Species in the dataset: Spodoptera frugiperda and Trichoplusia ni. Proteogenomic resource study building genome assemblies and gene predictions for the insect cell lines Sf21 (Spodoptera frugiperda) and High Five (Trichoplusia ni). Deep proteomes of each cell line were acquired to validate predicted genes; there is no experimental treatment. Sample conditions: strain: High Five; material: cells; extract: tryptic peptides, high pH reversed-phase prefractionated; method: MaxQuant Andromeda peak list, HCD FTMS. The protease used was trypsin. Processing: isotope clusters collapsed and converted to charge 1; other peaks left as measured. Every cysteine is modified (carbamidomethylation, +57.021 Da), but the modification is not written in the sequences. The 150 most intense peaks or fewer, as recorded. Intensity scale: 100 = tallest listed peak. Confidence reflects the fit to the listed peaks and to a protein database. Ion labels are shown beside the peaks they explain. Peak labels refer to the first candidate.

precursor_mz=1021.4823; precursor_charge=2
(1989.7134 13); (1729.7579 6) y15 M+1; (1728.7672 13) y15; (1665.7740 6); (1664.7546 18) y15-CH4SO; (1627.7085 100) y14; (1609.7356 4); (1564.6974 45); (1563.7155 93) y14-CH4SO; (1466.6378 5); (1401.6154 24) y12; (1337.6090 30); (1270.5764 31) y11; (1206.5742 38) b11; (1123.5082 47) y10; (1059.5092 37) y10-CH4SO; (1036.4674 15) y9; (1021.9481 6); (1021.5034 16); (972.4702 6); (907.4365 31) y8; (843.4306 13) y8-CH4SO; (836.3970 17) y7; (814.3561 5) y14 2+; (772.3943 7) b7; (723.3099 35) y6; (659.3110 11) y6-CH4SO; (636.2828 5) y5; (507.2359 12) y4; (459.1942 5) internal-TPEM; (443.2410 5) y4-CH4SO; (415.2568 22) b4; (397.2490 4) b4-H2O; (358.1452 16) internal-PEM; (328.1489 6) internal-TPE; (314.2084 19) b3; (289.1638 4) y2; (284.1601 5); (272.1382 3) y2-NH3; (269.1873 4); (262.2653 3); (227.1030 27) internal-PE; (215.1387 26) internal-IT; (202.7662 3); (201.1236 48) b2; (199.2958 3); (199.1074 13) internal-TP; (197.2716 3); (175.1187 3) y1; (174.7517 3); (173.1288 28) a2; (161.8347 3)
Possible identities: {"SLITPEMFSEAISEAM[+15.9949]NR": 0.99}
Chemical formula: C86H140N22O31S2 | Theoretical neutral mass: 2040.9496 Da | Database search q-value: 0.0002 | Source protein: Ubiquitin-like protein 7 (LOC113503372, A0A7E5WJV0) | Neutral mass: 2040.950 Da